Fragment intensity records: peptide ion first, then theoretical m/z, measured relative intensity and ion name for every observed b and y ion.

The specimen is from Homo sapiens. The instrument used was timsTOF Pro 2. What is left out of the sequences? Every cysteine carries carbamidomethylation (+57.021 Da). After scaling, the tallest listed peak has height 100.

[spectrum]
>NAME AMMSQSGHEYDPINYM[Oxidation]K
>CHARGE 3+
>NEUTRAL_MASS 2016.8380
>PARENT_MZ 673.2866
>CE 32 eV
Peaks
    334.1254[53] b(3)
    391.1993[60] y(6)++
    421.1574[28] b(4)
    457.2115[70] y(3)
    549.2159[59] b(5)
    561.7208[37] b(10)++
    571.2545[61] y(4)
    619.2343[60] b(11)++
    663.2952[50] y(10)++
    684.3385[46] y(5)
    691.8059[32] y(11)++
    735.3219[71] y(12)++
    781.3913[57] y(6)
    799.3512[62] y(13)++
    842.8672[61] y(14)++
    896.4182[4] y(7)
    908.3875[100] y(15)++
    973.9077[20] y(16)++
    1059.4816[35] y(8)
    1237.4612[20] b(11)
    1382.6045[15] y(11)

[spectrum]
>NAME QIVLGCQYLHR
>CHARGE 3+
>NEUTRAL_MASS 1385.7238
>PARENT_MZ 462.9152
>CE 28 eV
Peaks
    312.1779[69] y(2)
    341.2183[42] b(3)
    425.2619[49] y(3)
    438.7109[66] y(6)++
    454.3024[34] b(4)
    467.2216[52] y(7)++
    511.3239[50] b(5)
    523.7637[100] y(8)++
    573.2979[40] y(9)++
    588.3253[92] y(4)
    716.3839[87] y(5)
    876.4145[31] y(6)
    933.4360[31] y(7)
    1046.5200[24] y(8)

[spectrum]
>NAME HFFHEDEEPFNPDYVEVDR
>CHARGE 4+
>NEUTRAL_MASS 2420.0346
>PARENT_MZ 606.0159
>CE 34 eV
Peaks
    290.1459[33] y(2)
    349.6559[44] b(5)++
    389.2143[24] y(3)
    407.1694[56] b(6)++
    432.2030[63] b(3)
    471.6907[51] b(7)++
    496.7378[42] y(8)++
    518.2569[100] y(4)
    536.2120[56] b(8)++
    569.2619[30] b(4)
    584.7383[94] b(9)++
    617.3253[56] y(5)
    658.2725[27] b(10)++
    698.3045[43] b(5)
    715.2940[54] b(11)++
    763.8204[44] b(12)++
    780.3887[52] y(6)
    813.3315[41] b(6)
    895.4156[31] y(7)
    942.3741[17] b(7)
    992.4683[39] y(8)
    1071.4166[28] b(8)
    1168.4694[20] b(9)
    1315.5378[29] b(10)

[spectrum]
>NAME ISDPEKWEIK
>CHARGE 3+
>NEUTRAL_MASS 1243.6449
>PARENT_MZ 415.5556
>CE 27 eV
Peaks
    260.1969[34] y(2)
    389.2395[29] y(3)
    416.7318[48] y(6)++
    465.2582[100] y(7)++
    542.2457[24] b(5)
    566.2877[50] y(9)++
    575.3188[28] y(4)
    703.4138[26] y(5)
    832.4564[32] y(6)
    929.5091[43] y(7)
    1044.5360[37] y(8)

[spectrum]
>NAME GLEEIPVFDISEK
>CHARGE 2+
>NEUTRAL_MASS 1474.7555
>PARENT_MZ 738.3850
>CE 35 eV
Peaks
    300.1554[36] b(3)
    363.1874[11] y(3)
    429.1980[49] b(4)
    476.2715[11] y(4)
    542.2820[26] b(5)
    591.2985[10] y(5)
    639.3348[10] b(6)
    738.3668[16] y(6)
    738.4033[9] b(7)
    837.4352[8] y(7)
    885.4716[10] b(8)
    934.4880[100] y(8)
    1047.5721[2] y(9)
    1176.6146[7] y(10)
    1305.6572[8] y(11)

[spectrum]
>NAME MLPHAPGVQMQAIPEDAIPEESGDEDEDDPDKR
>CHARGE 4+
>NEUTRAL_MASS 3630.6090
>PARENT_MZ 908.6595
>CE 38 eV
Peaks
    466.2446[55] b(9)++
    515.2936[35] y(4)
    550.2806[47] b(5)
    595.7941[69] b(11)++
    630.3206[4] y(5)
    631.3126[70] b(12)++
    687.8547[29] b(13)++
    704.3549[33] b(7)
    745.3475[27] y(6)
    866.8427[45] y(15)++
    893.9344[57] b(17)++
    923.3847[41] y(16)++
    931.4818[34] b(9)
    1062.5223[36] b(10)
    1063.5240[40] b(20)++
    1080.9380[43] y(19)++
    1129.4644[100] y(20)++
    1190.5809[9] b(11)
    1221.5250[56] y(22)++
    1261.6180[45] b(12)
    1374.7020[18] b(13)

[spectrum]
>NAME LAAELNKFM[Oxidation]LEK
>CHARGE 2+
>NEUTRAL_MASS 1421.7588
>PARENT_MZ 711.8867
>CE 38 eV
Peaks
    389.2395[84] y(3)
    536.2748[71] y(4)
    683.3433[78] y(5)
    740.4301[46] b(7)
    887.4985[92] b(8)
    925.4811[100] y(7)
    1034.5339[36] b(9)
    1167.6078[63] y(9)
    1276.6606[50] b(11)

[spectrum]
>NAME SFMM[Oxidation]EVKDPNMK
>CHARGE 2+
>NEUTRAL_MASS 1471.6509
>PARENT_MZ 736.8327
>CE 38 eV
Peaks
    278.1533[99] y(2)
    366.1482[87] b(3)
    489.2490[100] y(4)
    513.1836[69] b(4)
    604.2759[95] y(5)
    642.2262[65] b(5)
    732.3709[78] y(6)
    831.4393[83] y(7)
    960.4819[76] y(8)
    984.4165[96] b(8)
    1107.5173[40] y(9)

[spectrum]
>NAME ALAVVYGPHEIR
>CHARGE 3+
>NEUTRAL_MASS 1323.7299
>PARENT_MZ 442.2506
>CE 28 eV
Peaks
    277.6559[48] y(4)++
    326.1823[94] y(5)++
    354.6930[77] y(6)++
    417.2456[33] y(3)
    436.2247[69] y(7)++
    535.2931[62] y(9)++
    554.3045[35] y(4)
    570.8116[100] y(10)++
    627.3537[23] y(11)++
    651.3573[57] y(5)
    708.3787[98] y(6)
    771.4399[46] b(8)
    871.4421[54] y(7)
    970.5105[29] y(8)

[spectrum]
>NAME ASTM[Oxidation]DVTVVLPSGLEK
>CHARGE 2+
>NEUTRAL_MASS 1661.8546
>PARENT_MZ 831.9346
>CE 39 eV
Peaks
    407.1595[46] b(4)
    522.1865[61] b(5)
    533.2930[41] y(5)
    621.2549[42] b(6)
    630.3457[100] y(6)
    722.3026[23] b(7)
    743.4298[26] y(7)
    821.3710[25] b(8)
    842.4982[21] y(8)
    920.4393[26] b(9)
    941.5666[41] y(9)
    1033.5234[22] b(10)
    1042.6143[42] y(10)
    1141.6827[37] y(11)
    1256.7096[33] y(12)

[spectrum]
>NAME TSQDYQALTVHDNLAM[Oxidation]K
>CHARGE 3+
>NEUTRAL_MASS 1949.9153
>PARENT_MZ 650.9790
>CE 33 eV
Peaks
    317.1456[53] b(3)
    422.7027[90] y(7)++
    522.7607[74] y(9)++
    579.3028[75] y(10)++
    592.3123[23] y(5)
    595.2358[100] b(5)
    614.8214[64] y(11)++
    622.7990[57] b(11)++
    678.8506[57] y(12)++
    707.3392[100] y(6)
    723.2944[58] b(6)
    760.3823[65] y(13)++
    794.3315[40] b(7)
    817.8958[68] y(14)++
    844.3982[64] y(7)
    881.9250[57] y(15)++
    1008.4633[24] b(9)
    1044.5143[44] y(9)

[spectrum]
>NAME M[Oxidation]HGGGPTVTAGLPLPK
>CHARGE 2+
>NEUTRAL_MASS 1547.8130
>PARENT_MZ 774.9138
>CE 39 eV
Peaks
    342.1230[95] b(3)
    399.1445[100] b(4)
    454.3024[85] y(4)
    456.1660[68] b(5)
    567.3865[52] y(5)
    624.4079[51] y(6)
    796.4927[67] y(8)
    854.3825[75] b(9)
    982.4411[37] b(11)
    1095.5251[68] b(12)
    1305.6620[35] b(14)